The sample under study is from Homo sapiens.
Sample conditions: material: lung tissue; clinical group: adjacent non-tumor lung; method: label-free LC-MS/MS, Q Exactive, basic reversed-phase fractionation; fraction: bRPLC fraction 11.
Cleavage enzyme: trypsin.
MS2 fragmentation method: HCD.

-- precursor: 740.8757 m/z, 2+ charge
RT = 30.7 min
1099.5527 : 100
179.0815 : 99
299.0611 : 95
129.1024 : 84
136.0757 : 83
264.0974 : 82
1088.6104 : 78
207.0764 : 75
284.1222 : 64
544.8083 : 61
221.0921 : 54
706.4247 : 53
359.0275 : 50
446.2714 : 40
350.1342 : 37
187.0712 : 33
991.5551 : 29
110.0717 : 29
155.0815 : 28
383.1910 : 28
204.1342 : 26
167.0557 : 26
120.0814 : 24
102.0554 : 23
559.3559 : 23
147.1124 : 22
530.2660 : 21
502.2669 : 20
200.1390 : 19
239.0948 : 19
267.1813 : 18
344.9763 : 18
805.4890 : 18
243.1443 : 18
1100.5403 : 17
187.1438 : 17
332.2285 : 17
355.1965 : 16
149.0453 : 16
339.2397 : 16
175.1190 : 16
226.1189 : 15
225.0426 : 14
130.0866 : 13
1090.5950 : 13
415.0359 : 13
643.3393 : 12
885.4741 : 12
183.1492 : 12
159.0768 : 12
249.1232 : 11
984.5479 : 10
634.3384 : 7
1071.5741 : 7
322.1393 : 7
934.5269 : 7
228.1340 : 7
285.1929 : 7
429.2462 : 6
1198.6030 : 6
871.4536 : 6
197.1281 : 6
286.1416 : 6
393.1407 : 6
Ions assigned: {"147.1124": "y(1) +K", "204.1342": "y(2) +G", "332.2285": "y(3) +K", "446.2714": "y(4) +N", "559.3559": "y(5) +I", "706.4247": "y(6) +F", "805.4890": "y(7) +V", "934.5269": "y(8) +E", "991.5551": "y(9) +G", "1088.6104": "y(10) +P", "544.8083": "y(10)^2", "207.0764": "b(1) +(+43.01)-Y", "264.0974": "b(2) +G", "393.1407": "b(3) +E", "129.1024": "y(1)-H2O", "130.0866": "y(1)-NH3", "429.2462": "y(4)-NH3", "1071.5741": "y(10)-NH3", "179.0815": "a(1)", "155.0815": "PG internal", "159.0768": "GE-CO internal", "187.0712": "GE internal", "200.1390": "IN-CO internal", "228.1340": "IN internal", "243.1443": "NK internal", "284.1222": "GEP internal", "286.1416": "GEV internal", "383.1910": "PGEV internal", "102.0554": "imm. E", "120.0814": "imm. F", "136.0757": "imm. Y"}
Best hit: (+43.01)-YGEPGEVFINKGK (confidence 0.99)
Molecular formula: C67H101N17O21; Monoisotopic mass: 1479.7358 Da; Error: +0.7 ppm; Share of listed intensity explained: 60%; Backbone bonds with an ion: 12 of 12; From protein: Splicing factor, proline- and glutamine-rich (SFPQ, P23246); Organism: Homo sapiens; Measured neutral mass: 1479.737 Da; Residues the ladder does not order: none